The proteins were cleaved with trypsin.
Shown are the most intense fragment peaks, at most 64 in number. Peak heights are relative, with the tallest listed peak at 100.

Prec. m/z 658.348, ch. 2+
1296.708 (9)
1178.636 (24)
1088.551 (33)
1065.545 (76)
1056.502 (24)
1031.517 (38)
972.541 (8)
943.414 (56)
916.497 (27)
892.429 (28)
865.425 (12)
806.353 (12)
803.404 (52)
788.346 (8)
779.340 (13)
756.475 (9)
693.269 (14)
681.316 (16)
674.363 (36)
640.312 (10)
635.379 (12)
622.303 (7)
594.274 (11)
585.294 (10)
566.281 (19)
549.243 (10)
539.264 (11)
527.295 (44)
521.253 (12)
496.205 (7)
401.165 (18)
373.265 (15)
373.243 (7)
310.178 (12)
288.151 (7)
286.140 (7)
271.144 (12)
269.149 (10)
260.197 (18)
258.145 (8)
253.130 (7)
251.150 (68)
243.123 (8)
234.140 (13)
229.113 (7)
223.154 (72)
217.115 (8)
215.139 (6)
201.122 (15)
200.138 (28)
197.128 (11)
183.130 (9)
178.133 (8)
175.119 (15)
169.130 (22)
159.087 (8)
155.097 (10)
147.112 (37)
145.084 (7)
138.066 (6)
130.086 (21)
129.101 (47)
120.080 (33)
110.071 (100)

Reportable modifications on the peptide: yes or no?
No, there is none to report.

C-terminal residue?
Lysine, K.

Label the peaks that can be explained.
110.071,immonium H
120.080,immonium F
129.101,y_1-H2O
130.086,y_1-NH3
147.112,y_1
201.122,int LS
223.154,a_2
251.150,b_2
260.197,y_2
585.294,b_10^2
635.379,y_5
681.316,b_6
865.425,y_7
943.414,b_8
1056.502,b_9
1065.545,y_9
1178.636,y_10

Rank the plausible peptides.
HLSIDDFDLLK
Conf.: 99%
Alternatives: -

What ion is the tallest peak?
The peak at m/z 110.071 is assigned to immonium H, which represents the immonium ion of histidine.

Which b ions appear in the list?
b2, b6, b8, b9 and b10.

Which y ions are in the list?
y1, y2, y5, y7, y9 and y10.

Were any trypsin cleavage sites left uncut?
The peptide contains none.